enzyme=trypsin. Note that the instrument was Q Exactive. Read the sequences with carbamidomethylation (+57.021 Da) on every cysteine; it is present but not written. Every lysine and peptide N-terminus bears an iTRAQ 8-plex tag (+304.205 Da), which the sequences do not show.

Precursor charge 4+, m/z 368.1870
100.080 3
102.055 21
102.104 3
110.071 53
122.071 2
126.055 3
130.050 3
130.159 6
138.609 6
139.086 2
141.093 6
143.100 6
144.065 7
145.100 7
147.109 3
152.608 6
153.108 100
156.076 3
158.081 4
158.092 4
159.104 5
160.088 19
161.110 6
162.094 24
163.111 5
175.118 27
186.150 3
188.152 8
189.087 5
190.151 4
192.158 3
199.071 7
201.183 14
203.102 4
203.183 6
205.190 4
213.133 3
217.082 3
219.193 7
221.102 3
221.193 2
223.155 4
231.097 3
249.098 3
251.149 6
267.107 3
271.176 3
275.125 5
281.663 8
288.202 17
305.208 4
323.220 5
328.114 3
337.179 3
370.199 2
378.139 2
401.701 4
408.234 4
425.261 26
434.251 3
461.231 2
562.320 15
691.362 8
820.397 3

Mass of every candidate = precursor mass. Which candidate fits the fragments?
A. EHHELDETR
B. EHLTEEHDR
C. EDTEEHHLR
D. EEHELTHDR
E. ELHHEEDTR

The peptide is EDTEEHHLR (C). The b and y ion matches total 2 for A, 2 for B, 10 for C, 2 for D and 2 for E.

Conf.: near certain
Peaks accounted for: 175.118 = y1, 288.202 = y2, 425.261 = y3, 213.133 = y3++, 562.320 = y4, 281.663 = y4++, 691.362 = y5, 820.397 = y6, 461.231 = y7++, 434.251 = b1, 158.092 = y1-NH3, 271.176 = y2-NH3, 408.234 = y3-NH3, 337.179 = y5-H2O++, 401.701 = y6-H2O++, 102.055 = immonium E, 110.071 = immonium H